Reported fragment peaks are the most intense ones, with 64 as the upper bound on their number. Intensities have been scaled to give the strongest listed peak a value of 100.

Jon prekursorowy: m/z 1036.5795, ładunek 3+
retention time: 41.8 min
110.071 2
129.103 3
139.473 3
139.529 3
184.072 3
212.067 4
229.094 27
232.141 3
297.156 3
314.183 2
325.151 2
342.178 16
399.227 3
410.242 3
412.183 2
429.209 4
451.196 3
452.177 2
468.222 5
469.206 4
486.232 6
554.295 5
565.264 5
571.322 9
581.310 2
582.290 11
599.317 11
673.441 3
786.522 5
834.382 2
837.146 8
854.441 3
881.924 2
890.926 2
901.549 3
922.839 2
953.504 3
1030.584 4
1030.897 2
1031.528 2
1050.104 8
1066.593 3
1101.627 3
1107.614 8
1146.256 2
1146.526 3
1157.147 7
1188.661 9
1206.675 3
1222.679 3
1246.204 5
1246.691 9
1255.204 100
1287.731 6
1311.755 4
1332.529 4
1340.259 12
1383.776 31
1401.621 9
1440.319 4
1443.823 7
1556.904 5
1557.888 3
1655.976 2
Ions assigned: 212.067 [b2-NH3]; 229.094 [b2]; 232.141 [y2]; 314.183 [a3]; 325.151 [b3-NH3]; 342.178 [b3]; 412.183 [b4-NH3]; 429.209 [b4]; 468.222 [b5-H2O]; 469.206 [b5-NH3]; 486.232 [b5]; 571.322 [a6]; 581.310 [b6-H2O]; 582.290 [b6-NH3]; 599.317 [b6]; 673.441 [y6]; 786.522 [y7]; 901.549 [y8]; 1030.584 [y9]; 1030.897 [precursor-NH3³⁺]; 1050.104 [y20²⁺]; 1101.627 [y10]; 1107.614 [y21²⁺]; 1157.147 [y22²⁺]; 1188.661 [y11]; 1206.675 [y23²⁺]; 1246.204 [y24-H2O²⁺]; 1246.691 [y24-NH3²⁺]; 1255.204 [y24²⁺]; 1287.731 [y12]; 1311.755 [y25²⁺]; 1340.259 [y26²⁺]; 1383.776 [y27²⁺]; 1440.319 [y28²⁺]; 1443.823 [y14]; 1556.904 [y15]; 1655.976 [y16]
Peptide call: NNISGLPVVDSNNKVLGVVSAEDISKLIGR
Certainty: 99%
Monoisotopic mass: 3106.6986 Da
Intensity explained: 80%
Bonds covered: 20 of 29
Source protein: CBS domain-containing protein (MMP1359, Q6LXJ1)
Taxon: Methanococcus maripaludis
Measured neutral mass: 3106.717 Da

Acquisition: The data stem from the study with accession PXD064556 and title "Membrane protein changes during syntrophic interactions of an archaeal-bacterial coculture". Species in the dataset: Nitratidesulfovibrio vulgaris str. Hildenborough and Methanococcus maripaludis S2. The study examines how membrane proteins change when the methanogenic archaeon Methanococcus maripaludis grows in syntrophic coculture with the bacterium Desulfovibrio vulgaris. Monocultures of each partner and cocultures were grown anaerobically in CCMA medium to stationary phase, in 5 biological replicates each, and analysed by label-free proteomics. Sample details: treatment: monoculture; material: whole cells; medium: CCMA medium, anaerobic, 37 °C; time: stationary phase. The digestion used trypsin. Fragmentation was carried out by HCD, with Orbitrap Exploris 480 as the instrument.